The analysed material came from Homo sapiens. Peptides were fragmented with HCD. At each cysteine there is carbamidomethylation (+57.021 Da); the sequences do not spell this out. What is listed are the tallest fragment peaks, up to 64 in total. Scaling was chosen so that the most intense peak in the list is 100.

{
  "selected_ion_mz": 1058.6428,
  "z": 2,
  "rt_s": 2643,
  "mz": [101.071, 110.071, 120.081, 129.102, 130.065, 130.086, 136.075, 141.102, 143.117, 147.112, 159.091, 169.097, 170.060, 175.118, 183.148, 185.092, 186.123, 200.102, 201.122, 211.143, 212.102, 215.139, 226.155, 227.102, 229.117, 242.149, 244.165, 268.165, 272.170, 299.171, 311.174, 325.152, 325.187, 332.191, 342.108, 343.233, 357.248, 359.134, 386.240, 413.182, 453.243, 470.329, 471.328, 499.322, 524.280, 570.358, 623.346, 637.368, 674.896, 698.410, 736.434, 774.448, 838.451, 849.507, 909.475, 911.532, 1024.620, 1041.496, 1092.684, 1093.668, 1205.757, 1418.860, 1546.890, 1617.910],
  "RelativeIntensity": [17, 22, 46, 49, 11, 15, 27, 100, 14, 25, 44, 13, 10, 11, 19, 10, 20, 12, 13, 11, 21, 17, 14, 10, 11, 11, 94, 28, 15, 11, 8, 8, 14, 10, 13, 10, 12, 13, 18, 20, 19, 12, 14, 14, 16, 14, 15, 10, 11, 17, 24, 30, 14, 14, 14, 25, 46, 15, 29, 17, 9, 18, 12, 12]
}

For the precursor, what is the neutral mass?
By the relation M = (m/z − 1.00728) × 2, M is 2115.271 Da.

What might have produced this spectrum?
- GKVTIAQGGVLPNIQAVLLPK: 99%

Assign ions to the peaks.
| m/z | ion |
|---|---|
| 101.071 | Imm-Q |
| 129.102 | y1-H2O |
| 130.086 | y1-NH3 |
| 147.112 | y1 |
| 169.097 | b2-NH3 |
| 186.123 | b2 |
| 226.155 | y2-H2O |
| 244.165 | y2 |
| 268.165 | b3-NH3 |
| 299.171 | internal QAV |
| 325.187 | internal LPN |
| 357.248 | y3 |
| 386.240 | b4 |
| 453.243 | internal PNIQ |
| 470.329 | y4 |
| 471.328 | a5 |
| 499.322 | b5 |
| 524.280 | internal PNIQA |
| 570.358 | b6 |
| 623.346 | internal PNIQAV |
| 674.896 | b14^2+ |
| 698.410 | b7 |
| 774.448 | b16^2+ |
| 911.532 | b10 |
| 1024.620 | b11 |
| 1092.684 | y10 |
| 1205.757 | y11 |
| 1418.860 | y14 |

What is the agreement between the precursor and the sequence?
The calculated m/z is 1058.6463, so the error is -3.3 ppm.

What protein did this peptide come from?
Histone H2A type 1-D (H2AC7, P20671), residues 99 to 119 (other genes whose proteins hold it: 6).